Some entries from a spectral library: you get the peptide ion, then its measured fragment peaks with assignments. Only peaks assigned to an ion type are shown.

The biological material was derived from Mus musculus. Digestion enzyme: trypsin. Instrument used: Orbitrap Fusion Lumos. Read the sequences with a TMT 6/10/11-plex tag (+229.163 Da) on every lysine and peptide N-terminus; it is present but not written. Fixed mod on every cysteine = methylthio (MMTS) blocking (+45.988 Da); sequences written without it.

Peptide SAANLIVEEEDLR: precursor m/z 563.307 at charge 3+
-----
(158.092, 2) = y1-NH3
(175.119, 8) = y1
(201.123, 5) = internal VE-CO
(229.118, 5) = internal VE
(230.170, 2) = tag ion
(241.082, 2) = internal EE-H2O
(259.092, 1) = internal EE
(271.176, 2) = y2-NH3
(288.203, 38) = y2
(317.202, 1) = b1
(358.161, 2) = internal VEE
(388.239, 6) = b2
(403.230, 5) = y3
(459.276, 14) = b3
(532.272, 7) = y4
(545.324, 5) = a4
(573.319, 100) = b4
(643.304, 2) = y5-H2O
(658.408, 15) = a5
(661.315, 19) = y5
(686.403, 76) = b5
(771.492, 2) = a6
(772.347, 6) = y6-H2O
(790.357, 35) = y6
(799.487, 16) = b6
(871.415, 1) = y7-H2O
(889.424, 70) = y7
(898.555, 2) = b7
(1002.509, 10) = y8
-----
Confidence: very high, 99%

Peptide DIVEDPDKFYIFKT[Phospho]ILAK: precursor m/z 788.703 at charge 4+
-----
(120.081, 6) = immonium F
(230.170, 26) = tag ion
(345.197, 9) = b1
(376.276, 17) = y1
(447.313, 8) = y2
(458.281, 8) = b2
(557.350, 6) = b3
(560.397, 9) = y3
(673.481, 10) = y4
(686.392, 6) = b4
(756.518, 7) = y5-H3PO4
(764.208, 100) = prec-H3PO4(4+)
(764.459, 83) = prec-H3PO4(4+) M+1
(766.771, 5) = b13(3+)
(784.462, 15) = y13(3+)
(801.419, 65) = b5
(840.948, 5) = b10(2+)
(880.459, 13) = b6-H2O
(897.489, 5) = b11(2+)
(1013.498, 11) = b7
-----
Confidence: high, 95%